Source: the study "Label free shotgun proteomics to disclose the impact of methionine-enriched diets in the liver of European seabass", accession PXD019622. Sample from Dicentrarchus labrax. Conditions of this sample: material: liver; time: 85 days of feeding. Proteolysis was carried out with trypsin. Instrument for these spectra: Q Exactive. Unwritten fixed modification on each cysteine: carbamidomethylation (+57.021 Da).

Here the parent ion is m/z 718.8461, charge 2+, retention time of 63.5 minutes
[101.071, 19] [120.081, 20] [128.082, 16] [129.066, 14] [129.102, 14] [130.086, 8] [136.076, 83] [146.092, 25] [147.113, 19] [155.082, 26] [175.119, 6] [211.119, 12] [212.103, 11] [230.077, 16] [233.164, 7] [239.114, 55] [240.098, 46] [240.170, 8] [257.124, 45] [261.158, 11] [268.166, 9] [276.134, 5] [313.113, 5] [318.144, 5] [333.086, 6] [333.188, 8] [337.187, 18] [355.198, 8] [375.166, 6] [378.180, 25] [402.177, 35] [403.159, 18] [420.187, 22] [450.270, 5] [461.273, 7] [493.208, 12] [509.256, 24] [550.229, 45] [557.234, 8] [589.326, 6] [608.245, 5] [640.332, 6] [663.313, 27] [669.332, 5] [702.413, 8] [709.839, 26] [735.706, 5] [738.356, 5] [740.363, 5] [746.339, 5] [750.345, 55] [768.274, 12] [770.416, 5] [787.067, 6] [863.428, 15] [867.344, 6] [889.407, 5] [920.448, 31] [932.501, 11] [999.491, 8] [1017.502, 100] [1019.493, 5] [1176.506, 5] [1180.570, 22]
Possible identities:
#1 QQYPGLSIGDCAK (very high)
Modifications: only the fixed ones
Chemical formula: C61H97N17O21S
Explained intensity: 73%
Backbone bonds with an ion: 10 of 12
Protein match: High mobility group protein B2 (hmgb2b, A0A8P4K544)
Location: 117-129
Measured neutral mass: 1435.678 Da
Interpreted peaks: {"y1": 147.11, "y3": 378.18, "y4": 493.21, "y5": 550.23, "y6": 663.31, "y7": 750.35, "y8": 863.43, "y9": 920.45, "y10": 1017.50, "y10++": 509.26, "y11": 1180.57, "b2": 257.12, "b3": 420.19, "y1-H2O": 129.10, "y1-NH3": 130.09, "y10-H2O": 999.49, "b2-H2O": 239.11, "b2-NH3": 240.10, "b3-H2O": 402.18, "b3-NH3": 403.16, "b5-NH3": 557.23, "b6-H2O": 669.33, "a1": 101.07, "p-H2O++": 709.84, "int PG": 155.08, "int PGL": 268.17, "int YPG": 318.14, "int GDC": 333.09, "int PGLS": 355.20, "Imm-Y": 136.08}